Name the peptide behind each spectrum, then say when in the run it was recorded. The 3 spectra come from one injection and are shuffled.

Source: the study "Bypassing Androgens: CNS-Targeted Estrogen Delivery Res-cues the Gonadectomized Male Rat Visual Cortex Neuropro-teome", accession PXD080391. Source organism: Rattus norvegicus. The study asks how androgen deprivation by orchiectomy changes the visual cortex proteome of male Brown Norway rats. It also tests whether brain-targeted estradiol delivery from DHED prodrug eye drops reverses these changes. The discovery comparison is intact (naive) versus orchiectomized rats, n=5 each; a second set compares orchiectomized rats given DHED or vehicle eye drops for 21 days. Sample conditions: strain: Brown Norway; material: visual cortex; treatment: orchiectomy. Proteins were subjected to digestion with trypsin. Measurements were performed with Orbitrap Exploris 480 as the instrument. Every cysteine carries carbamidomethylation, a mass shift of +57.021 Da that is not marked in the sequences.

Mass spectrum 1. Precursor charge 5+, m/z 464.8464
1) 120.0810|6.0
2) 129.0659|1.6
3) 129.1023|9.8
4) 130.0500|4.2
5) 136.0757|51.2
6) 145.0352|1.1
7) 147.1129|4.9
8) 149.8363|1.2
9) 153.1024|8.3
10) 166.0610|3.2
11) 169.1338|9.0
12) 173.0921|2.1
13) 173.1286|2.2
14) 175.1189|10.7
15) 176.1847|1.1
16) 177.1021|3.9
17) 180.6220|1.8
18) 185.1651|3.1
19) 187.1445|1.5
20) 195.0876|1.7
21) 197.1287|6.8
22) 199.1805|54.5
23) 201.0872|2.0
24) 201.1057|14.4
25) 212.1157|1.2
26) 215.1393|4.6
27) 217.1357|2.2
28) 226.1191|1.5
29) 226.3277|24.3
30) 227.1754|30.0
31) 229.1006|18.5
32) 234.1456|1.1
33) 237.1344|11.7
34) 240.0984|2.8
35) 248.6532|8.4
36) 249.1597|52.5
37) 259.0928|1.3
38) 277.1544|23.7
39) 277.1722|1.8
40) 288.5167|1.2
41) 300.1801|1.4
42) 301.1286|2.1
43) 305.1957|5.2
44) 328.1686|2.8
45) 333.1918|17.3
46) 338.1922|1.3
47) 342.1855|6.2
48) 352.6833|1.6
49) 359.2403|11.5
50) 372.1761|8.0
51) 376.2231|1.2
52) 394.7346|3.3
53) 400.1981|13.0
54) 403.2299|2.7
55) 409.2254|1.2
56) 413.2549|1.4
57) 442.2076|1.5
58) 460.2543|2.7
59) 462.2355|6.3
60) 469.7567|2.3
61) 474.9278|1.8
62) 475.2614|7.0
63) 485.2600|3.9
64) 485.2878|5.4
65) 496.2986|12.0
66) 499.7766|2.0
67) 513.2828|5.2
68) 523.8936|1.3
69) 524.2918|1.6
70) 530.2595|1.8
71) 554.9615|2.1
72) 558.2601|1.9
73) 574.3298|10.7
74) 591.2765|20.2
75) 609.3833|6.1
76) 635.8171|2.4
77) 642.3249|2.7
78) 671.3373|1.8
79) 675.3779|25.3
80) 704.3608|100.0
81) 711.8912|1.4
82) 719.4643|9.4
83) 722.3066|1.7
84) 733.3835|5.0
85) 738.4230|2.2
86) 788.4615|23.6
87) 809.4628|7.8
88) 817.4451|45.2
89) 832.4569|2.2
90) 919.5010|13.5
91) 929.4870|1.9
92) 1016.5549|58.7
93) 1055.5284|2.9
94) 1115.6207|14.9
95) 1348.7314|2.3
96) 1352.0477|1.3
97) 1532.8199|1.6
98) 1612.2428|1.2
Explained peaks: immonium Y (136.0757) | b3 (400.1981) | y4 (496.2986) | b2 (237.1344) | y3 (359.2403) | y1 (175.1189) | y4^2 (248.6532) | y7 (809.4628) | y5 (609.3833) | a4 (485.2878) | y5^2 (305.1957) | b4 (513.2828) | b5 (642.3249) | y8^2 (469.7567) | y6 (738.4230) | y12^3 (474.9278) | y13-18 (1532.8199) | y12^2 (711.8912)
First choice: VHYLEQQNKEIEAEIHALR
Probability: 99%
Looks chimeric with: YIVPMITVDGKR [z=3] - b2 (277.1544) | b3 (376.2231) | y4 (475.2614) | y5 (574.3298) | y6 (675.3779) | y7 (788.4615) | y8 (919.5010) | y9 (1016.5549) | y10 (1115.6207)
Retention time: 58.1 min

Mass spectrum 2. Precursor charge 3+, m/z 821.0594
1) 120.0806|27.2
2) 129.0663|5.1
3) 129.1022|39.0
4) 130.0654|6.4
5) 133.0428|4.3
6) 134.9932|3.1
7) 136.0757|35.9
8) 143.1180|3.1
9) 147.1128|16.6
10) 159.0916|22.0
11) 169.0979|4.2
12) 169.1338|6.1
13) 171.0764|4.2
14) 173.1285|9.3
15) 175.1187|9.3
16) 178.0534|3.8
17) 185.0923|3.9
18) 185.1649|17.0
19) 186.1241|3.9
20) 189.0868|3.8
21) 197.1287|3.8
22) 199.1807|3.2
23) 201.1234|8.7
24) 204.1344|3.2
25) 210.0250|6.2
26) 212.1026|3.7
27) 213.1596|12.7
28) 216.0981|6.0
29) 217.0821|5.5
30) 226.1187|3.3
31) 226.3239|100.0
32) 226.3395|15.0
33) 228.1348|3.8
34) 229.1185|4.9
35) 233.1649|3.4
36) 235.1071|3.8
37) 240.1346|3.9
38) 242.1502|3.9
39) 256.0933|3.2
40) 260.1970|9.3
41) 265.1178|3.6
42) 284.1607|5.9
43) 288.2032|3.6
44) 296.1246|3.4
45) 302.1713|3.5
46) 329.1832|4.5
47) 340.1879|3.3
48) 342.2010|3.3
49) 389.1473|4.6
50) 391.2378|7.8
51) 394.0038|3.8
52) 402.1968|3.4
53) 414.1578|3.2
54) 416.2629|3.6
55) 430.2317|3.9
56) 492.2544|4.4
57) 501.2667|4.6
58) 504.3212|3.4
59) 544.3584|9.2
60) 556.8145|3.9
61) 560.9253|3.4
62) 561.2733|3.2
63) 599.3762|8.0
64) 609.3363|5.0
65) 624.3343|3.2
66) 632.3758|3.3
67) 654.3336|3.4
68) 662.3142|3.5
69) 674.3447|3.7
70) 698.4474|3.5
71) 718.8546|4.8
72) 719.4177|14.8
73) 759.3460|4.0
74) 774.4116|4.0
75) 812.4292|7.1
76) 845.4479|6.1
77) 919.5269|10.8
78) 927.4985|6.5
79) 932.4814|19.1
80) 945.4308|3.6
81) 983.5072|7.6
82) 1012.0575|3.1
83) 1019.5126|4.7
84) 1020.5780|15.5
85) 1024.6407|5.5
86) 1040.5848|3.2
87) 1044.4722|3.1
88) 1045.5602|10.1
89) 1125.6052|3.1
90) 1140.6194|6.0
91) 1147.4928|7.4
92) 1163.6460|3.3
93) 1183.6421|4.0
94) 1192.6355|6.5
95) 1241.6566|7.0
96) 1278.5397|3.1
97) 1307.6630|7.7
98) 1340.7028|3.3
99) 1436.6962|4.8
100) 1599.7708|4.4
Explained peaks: y1-18 (129.1022) | immonium Y (136.0757) | immonium W (159.0916) | y1 (147.1128) | y9 (1020.5780) | y6 (719.4177) | y8 (919.5269) | y2 (260.1970) | y3 (391.2378) | b10 (1147.4928) | TVT-18 internal (284.1607) | b5 (501.2667) | WSD internal (389.1473) | SQL internal (329.1832) | b2-17 (169.0979) | b7 (759.3460) | y10 (1183.6421) | TSQL internal (430.2317) | b2 (186.1241) | b8 (945.4308) | TVT internal (302.1713) | y4 (504.3212) | b4 (402.1968) | y5 (632.3758) | b11 (1278.5397)
First choice: GKSEVEEWSDMYTVTSQLMLK
Probability: 99%
Retention time: 92.8 min

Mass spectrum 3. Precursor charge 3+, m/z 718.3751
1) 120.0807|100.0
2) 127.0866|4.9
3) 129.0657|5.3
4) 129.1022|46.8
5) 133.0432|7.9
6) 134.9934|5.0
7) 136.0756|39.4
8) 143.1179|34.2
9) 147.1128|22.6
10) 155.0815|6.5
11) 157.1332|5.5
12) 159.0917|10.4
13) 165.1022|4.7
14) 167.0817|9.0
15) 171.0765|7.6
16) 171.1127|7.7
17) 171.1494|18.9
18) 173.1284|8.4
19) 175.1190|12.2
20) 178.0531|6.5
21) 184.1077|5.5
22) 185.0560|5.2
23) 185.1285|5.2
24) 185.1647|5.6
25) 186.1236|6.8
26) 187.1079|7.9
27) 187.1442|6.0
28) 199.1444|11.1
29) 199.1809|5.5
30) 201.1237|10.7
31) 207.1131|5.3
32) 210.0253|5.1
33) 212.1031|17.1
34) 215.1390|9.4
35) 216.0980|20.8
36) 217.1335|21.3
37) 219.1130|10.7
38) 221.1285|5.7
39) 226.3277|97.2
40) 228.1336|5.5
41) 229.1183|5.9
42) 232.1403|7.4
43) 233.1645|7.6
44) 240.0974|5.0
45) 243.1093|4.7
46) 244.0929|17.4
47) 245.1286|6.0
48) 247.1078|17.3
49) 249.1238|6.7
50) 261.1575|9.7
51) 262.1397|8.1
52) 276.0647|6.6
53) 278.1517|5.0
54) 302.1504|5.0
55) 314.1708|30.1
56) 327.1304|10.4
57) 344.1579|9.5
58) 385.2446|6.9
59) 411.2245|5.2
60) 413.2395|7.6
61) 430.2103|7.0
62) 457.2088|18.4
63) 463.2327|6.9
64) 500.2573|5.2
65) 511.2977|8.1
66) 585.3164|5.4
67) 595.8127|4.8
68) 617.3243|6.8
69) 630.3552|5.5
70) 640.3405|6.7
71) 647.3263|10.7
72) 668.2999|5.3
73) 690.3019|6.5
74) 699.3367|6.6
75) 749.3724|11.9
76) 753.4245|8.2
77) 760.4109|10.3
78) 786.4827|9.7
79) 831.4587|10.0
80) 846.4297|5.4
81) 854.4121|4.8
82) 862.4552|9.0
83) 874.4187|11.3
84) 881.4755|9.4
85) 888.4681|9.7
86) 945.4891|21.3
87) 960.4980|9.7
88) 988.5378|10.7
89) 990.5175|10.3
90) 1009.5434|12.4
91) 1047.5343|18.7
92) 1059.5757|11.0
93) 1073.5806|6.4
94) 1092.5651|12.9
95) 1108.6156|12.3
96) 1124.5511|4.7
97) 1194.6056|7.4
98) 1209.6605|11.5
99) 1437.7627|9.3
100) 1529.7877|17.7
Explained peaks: immonium F (120.0807) | y1-18 (129.1022) | b3 (314.1708) | y1 (147.1128) | a2 (171.1494) | PPFD internal (457.2088) | y13 (1529.7877) | b2 (199.1444) | y7 (831.4587) | y8 (960.4980) | TNQ internal (344.1579) | y2 (262.1397) | b4 (413.2395) | a4 (385.2446) | y5 (617.3243) | PPFDLE internal (699.3367) | y9 (1073.5806) | PNPPFD internal (668.2999) | VDVP internal (411.2245)
First choice: VVDVPNPPFDLELTNQLDK
Probability: 99%
Looks chimeric with: NENTFLDLTVQQIEHLNK [z=3] - b2 (244.0929) | y2 (261.1575) | y4 (511.2977) | y5 (640.3405) | y6 (753.4245) | y8 (1009.5434) | y9 (1108.6156) | y10 (1209.6605) | y12 (1437.7627)
Retention time: 88.6 min